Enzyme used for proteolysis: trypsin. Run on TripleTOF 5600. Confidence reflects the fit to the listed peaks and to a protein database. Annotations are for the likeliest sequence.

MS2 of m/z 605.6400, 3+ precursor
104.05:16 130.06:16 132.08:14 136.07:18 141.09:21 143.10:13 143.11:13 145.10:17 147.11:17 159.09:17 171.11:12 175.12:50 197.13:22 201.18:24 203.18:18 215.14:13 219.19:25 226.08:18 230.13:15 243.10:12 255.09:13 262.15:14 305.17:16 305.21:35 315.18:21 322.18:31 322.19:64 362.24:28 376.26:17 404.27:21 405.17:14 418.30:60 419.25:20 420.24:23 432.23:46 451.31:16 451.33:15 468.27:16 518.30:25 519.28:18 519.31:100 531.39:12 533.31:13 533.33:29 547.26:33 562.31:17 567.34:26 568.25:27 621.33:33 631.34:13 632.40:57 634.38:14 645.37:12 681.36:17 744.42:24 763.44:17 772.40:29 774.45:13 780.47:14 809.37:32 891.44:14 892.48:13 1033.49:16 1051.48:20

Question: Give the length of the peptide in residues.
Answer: 12 residues in total.

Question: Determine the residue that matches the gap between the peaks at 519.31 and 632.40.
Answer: Subtraction gives 113.09, which matches the residue mass of leucine or isoleucine (L/I) (113.08).

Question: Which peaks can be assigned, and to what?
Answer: 175.12 y1 +R | 322.19 y2 +F | 568.25 y4 +MD | 404.27 b1 +[iTRAQ8plex]-V | 519.31 b2 +D | 632.40 b3 +I | 763.44 b4 +M | 892.48 b5 +E | 104.05 M immonium

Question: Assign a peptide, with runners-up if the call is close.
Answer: [iTRAQ8plex]-VDIMENQIMDFR
How sure: high, 99%

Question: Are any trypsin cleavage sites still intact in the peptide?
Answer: No site was missed.

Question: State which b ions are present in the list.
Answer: b1, b2, b3, b4 and b5.